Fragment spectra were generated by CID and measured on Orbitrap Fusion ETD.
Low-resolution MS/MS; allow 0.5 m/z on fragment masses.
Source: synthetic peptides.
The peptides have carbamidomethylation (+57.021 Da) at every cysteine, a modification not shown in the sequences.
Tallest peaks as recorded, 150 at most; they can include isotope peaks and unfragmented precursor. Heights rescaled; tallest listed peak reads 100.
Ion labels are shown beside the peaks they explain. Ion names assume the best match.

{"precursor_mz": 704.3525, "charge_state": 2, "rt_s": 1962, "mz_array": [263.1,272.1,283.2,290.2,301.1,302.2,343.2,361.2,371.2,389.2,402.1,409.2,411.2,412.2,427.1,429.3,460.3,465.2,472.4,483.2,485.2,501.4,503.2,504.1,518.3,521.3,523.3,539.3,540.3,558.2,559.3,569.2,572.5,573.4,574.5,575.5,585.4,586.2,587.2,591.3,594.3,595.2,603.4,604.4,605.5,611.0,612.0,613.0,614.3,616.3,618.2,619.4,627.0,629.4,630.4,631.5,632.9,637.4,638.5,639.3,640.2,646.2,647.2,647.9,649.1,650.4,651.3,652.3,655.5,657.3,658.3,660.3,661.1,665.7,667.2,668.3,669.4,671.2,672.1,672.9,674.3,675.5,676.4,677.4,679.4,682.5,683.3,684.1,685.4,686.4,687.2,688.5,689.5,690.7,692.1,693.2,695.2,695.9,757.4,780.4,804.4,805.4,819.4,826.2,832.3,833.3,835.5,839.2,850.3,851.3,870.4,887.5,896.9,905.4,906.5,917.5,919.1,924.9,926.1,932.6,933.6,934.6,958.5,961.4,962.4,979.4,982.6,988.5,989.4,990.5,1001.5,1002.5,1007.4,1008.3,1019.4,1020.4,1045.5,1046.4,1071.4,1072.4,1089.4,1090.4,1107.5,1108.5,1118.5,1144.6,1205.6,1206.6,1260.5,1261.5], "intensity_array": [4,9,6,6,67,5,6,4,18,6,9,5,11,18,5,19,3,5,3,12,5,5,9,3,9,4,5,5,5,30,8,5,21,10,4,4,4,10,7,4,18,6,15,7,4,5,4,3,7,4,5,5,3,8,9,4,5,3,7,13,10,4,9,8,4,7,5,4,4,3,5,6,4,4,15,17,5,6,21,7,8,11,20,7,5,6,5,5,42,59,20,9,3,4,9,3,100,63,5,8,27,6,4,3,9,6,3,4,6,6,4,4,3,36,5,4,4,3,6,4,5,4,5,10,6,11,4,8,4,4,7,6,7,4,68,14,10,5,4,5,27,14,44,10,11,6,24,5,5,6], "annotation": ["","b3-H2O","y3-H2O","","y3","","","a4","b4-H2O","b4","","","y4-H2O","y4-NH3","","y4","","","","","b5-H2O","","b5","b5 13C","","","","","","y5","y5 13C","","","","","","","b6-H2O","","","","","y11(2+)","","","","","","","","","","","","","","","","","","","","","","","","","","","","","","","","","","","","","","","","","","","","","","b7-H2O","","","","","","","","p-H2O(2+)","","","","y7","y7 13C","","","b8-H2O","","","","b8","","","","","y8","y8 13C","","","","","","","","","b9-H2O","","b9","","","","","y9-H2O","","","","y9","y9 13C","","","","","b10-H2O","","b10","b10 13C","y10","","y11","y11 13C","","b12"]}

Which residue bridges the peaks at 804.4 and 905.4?
Observed 101.0, residue mass 101.0, matched to threonine (T).

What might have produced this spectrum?
1. MASVNTVFEQPGK - high